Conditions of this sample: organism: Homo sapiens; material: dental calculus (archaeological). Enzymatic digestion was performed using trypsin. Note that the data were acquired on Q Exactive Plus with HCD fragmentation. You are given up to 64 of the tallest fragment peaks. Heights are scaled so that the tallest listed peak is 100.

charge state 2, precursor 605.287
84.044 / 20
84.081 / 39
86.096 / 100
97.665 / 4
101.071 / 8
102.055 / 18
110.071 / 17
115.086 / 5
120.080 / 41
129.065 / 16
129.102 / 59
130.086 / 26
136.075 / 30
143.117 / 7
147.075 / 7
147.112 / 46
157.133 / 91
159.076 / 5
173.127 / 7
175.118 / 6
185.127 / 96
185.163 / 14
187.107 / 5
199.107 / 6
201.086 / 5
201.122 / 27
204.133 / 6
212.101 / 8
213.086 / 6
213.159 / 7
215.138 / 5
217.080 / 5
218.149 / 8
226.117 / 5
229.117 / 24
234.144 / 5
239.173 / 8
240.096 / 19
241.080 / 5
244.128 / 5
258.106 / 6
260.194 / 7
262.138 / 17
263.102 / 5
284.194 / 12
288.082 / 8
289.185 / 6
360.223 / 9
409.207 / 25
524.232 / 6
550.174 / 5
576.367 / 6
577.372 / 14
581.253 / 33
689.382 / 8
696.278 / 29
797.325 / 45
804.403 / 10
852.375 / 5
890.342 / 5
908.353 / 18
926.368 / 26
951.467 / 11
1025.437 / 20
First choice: ALVETDGDFDK
Probability: 0.99
Alternatives: none close
Calculated monoisotopic mass: 1208.5561 Da
Matched intensity: 75%
Backbone bonds with an ion: 9 of 10
Peaks accounted for:
84.044 / 20 Imm-E-H2O
84.081 / 39 Imm-K-NH3
86.096 / 100 Imm-L/I
97.665 / 4 none
101.071 / 8 none
102.055 / 18 Imm-E
110.071 / 17 none
115.086 / 5 none
120.080 / 41 Imm-F
129.065 / 16 none
129.102 / 59 y1-H2O
130.086 / 26 y1-NH3
136.075 / 30 none
143.117 / 7 none
147.075 / 7 none
147.112 / 46 y1
157.133 / 91 a2
159.076 / 5 none
173.127 / 7 none
175.118 / 6 none
185.127 / 96 b2
185.163 / 14 int(LV-CO)
187.107 / 5 none
199.107 / 6 none
201.086 / 5 none
201.122 / 27 int(VE-CO)
204.133 / 6 none
212.101 / 8 none
213.086 / 6 none
213.159 / 7 int(LV)
215.138 / 5 none
217.080 / 5 int(TD)
218.149 / 8 none
226.117 / 5 none
229.117 / 24 int(VE)
234.144 / 5 none
239.173 / 8 none
240.096 / 19 none
241.080 / 5 none
244.128 / 5 y2-H2O
258.106 / 6 none
260.194 / 7 none
262.138 / 17 y2
263.102 / 5 int(DF)
284.194 / 12 b3
288.082 / 8 int(DGD)
289.185 / 6 none
360.223 / 9 none
409.207 / 25 y3
524.232 / 6 y4
550.174 / 5 none
576.367 / 6 none
577.372 / 14 none
581.253 / 33 y5
689.382 / 8 none
696.278 / 29 y6
797.325 / 45 y7
804.403 / 10 none
852.375 / 5 none
890.342 / 5 none
908.353 / 18 y8-H2O
926.368 / 26 y8
951.467 / 11 none
1025.437 / 20 y9